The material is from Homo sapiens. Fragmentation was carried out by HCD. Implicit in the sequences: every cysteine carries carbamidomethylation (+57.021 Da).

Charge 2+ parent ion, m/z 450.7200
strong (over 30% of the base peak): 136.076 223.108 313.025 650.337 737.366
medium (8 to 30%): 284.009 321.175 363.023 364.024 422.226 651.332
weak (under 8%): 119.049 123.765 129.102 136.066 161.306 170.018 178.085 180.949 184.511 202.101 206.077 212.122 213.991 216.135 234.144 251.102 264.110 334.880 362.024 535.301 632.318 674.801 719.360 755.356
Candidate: YSDITSSK, probability 0.99
Formula: C38H61N9O16
Calculated monoisotopic mass: 899.4236 Da
Precursor mass error: +2.0 ppm
Matched intensity: 64%
Taxon: Homo sapiens
Precursor neutral mass: 899.425 Da
Marked peaks: {"136.076": "imm(Y)", "737.366": "y7", "650.337": "y6", "223.108": "a2", "422.226": "y4", "321.175": "y3", "535.301": "y5", "129.102": "y1-H2O", "234.144": "y2", "251.102": "b2", "719.360": "y7-H2O", "632.318": "y6-H2O", "216.135": "y2-H2O"}